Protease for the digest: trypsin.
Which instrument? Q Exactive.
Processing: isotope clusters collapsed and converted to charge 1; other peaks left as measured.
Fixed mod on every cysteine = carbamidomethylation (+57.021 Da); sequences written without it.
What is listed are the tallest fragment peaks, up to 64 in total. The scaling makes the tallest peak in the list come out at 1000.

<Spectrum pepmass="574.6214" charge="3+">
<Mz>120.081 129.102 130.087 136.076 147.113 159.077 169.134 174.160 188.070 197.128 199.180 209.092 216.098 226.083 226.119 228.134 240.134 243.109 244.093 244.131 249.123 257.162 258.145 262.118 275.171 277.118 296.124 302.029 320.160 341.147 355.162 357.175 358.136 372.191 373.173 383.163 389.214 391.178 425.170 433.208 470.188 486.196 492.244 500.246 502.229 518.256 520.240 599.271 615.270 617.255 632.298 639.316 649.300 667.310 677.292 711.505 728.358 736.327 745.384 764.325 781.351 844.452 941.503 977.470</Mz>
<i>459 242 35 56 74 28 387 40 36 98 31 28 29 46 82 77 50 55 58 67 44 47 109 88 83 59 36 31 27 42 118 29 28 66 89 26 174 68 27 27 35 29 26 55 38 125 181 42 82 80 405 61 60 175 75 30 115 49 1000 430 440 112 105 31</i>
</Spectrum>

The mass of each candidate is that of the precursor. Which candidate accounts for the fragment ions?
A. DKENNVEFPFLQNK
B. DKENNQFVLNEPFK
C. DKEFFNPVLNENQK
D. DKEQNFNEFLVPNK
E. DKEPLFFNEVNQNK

C, i.e. DKEFFNPVLNENQK. Ion matches (b and y): 4 for A, 3 for B, 15 for C, 4 for D and 4 for E.

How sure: 0.99
Peak assignments: 120.081: imm. F | 129.102: y1-18 | 130.087: y1-17 | 147.113: y1 | 169.134: internal PV-28 | 197.128: internal PV | 216.098: internal NE-28 | 226.083: internal NE-18 | 226.119: b2-18 | 228.134: internal LN | 243.109: internal NQ | 244.093: internal NE | 244.131: b2 | 249.123: internal EF-28 | 257.162: y2-18 | 258.145: y2-17 | 262.118: internal FN | 275.171: y2 | 277.118: internal EF | 355.162: b3-18 | 357.175: internal LNE | 358.136: internal NEN | 372.191: y3-17 | 373.173: b3 | 389.214: y3 | 391.178: b6^2 | 486.196: internal NENQ | 492.244: a4 | 500.246: y4-18 | 502.229: b4-18 | 518.256: y4 | 520.240: b4 | 615.270: y5-17 | 632.298: y5 | 639.316: a5 | 649.300: b5-18 | 667.310: b5 | 728.358: y6-17 | 745.384: y6 | 764.325: b6-17 | 781.351: b6 | 844.452: y7 | 941.503: y8 | 977.470: b8